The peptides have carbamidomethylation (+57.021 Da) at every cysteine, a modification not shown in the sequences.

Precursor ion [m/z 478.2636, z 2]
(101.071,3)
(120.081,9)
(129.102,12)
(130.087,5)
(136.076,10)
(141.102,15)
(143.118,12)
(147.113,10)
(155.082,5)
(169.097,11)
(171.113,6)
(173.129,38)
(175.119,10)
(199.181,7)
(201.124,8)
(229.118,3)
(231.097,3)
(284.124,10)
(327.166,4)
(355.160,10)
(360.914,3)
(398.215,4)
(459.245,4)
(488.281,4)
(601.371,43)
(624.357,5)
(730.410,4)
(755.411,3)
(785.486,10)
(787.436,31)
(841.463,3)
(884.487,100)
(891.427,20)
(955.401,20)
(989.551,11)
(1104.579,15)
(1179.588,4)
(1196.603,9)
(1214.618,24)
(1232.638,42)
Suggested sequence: APGEPPFIK
Probability correct: 99%
Modifications: none | Molecular formula: C46H70N10O12 | Error: -5.0 ppm | Intensity explained: 49% | Bond coverage: 5 of 8 | Stretches of unproven order: P5-I8
Assigned peaks: {"884.49": "y8", "601.37": "y5", "787.44": "y7", "141.10": "a2", "129.10": "y1-H2O", "169.10": "b2", "147.11": "y1", "284.12": "internal PGE", "355.16": "b4", "120.08": "Imm-F", "130.09": "y1-NH3", "155.08": "internal PG", "730.41": "y6", "327.17": "a4"}

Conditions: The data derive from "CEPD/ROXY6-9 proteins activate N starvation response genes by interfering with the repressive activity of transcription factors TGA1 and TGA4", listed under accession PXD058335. The sample was sourced from Arabidopsis thaliana. The sample: strain: Col-0; material: root; treatment: biotin 150 µM, 1 h; extract: streptavidin pull-down of biotinylated proteins. Protease used: trypsin. Instrument: Q Exactive HF. Multiply charged fragments may be listed at their singly charged m/z, since the data were charge-deconvoluted.